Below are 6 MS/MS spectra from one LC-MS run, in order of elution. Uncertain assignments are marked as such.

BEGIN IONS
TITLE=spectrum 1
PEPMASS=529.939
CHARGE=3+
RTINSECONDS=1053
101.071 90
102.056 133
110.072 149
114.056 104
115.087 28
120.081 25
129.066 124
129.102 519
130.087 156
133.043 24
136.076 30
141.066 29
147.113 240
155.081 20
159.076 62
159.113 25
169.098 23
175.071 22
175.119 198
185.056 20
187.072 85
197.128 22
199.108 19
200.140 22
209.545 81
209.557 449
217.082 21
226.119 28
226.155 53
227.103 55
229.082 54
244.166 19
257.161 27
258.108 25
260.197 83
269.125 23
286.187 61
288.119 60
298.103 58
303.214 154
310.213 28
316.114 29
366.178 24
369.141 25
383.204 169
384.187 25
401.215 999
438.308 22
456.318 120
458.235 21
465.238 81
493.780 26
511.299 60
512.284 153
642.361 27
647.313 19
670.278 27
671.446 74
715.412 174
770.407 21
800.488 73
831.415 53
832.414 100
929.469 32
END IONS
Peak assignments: no assignments
Possible sequences: unassigned

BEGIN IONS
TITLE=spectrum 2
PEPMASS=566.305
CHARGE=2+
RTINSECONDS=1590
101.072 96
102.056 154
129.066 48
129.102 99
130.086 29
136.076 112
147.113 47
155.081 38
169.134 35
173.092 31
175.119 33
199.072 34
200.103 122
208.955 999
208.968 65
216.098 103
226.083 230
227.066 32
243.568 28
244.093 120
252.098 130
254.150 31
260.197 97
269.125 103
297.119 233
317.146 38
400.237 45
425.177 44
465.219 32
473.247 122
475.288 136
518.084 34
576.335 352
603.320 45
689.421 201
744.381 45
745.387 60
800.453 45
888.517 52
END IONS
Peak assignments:
| m/z | ion |
|---|---|
| 147.11 | y1 +K |
| 260.20 | y2 +L |
| 475.29 | y4 +SQ |
| 576.34 | y5 +T |
| 689.42 | y6 +L |
| 888.52 | y8 +AQ |
| 244.09 | b2 +EN |
| 129.10 | y1-H2O |
| 130.09 | y1-NH3 |
| 800.45 | y7-NH3 |
| 400.24 | y7-H2O++ |
| 226.08 | b2-H2O |
| 227.07 | b2-NH3 |
| 297.12 | b3-H2O |
| 425.18 | b4-H2O |
| 102.06 | a1 |
| 216.10 | a2 |
| 200.10 | AQ internal |
| 317.15 | TSQ internal |
| 101.07 | imm(Q) |
Possible sequences:
* ENAQLTSQLK: very high
PTMs: none
Cleavages seen: 6 of 9
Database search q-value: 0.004
Residues the ladder does not order: E1-N2, A3-Q4, S7-Q8

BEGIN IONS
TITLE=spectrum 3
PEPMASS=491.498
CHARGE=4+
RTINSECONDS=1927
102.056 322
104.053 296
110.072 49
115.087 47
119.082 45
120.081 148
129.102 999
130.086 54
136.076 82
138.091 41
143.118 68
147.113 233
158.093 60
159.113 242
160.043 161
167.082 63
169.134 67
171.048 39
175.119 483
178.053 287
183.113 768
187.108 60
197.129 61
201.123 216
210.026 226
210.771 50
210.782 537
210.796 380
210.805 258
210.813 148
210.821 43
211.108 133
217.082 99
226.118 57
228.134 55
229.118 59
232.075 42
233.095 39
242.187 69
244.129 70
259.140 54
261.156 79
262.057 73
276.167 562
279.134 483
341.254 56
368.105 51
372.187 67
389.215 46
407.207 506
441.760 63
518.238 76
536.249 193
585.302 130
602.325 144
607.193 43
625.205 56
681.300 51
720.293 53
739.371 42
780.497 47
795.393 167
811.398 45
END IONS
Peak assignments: no assignments
Possible sequences: unknown

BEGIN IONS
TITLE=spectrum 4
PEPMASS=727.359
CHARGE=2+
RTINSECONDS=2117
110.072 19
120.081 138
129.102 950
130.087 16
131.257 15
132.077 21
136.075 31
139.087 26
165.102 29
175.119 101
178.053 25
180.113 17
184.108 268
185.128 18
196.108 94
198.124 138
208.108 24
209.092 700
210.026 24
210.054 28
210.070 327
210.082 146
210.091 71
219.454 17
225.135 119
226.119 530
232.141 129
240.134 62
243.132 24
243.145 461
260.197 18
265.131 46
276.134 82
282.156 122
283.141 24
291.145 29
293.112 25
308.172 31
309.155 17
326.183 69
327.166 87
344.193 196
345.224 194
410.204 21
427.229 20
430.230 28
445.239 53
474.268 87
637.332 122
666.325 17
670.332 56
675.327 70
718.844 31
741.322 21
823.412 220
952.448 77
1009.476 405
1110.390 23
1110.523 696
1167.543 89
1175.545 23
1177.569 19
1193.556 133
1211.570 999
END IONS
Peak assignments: no assignments
Possible sequences: no reliable match

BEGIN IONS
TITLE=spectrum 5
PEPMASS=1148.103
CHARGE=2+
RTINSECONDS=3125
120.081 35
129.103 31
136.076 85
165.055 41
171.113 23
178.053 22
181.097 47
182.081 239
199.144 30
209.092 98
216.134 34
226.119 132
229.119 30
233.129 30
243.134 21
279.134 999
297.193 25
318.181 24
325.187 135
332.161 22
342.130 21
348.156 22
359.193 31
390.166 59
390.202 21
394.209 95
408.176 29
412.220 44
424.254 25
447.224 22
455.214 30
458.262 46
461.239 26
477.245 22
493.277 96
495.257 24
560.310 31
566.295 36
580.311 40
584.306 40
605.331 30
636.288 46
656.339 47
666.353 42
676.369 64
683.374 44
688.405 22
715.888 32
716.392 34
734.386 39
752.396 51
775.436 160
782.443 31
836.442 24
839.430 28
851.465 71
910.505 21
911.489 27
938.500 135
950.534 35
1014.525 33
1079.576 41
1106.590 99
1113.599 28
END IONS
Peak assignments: no assignments
Possible sequences: none found

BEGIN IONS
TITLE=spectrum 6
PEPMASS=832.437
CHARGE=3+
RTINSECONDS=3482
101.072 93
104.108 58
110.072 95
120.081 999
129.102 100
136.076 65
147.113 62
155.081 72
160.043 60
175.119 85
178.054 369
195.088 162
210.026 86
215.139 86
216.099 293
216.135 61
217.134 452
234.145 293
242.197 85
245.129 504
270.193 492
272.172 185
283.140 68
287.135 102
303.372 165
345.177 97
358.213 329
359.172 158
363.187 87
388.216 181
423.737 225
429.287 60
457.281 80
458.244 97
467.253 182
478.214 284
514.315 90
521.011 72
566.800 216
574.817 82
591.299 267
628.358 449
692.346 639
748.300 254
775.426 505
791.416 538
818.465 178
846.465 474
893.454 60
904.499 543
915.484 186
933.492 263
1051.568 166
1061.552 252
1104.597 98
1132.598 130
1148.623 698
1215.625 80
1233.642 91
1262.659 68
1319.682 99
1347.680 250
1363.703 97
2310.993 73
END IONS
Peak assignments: no assignments
Possible sequences: not identified

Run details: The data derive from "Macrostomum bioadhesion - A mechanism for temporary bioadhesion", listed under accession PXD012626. Sampled organism(s): Macrostomum lignano. Experimental condition: strain: DV1; material: tail tissue; extract: deglycosylated. Enzyme used for proteolysis: trypsin. MS instrument: Q Exactive | fragmentation: HCD.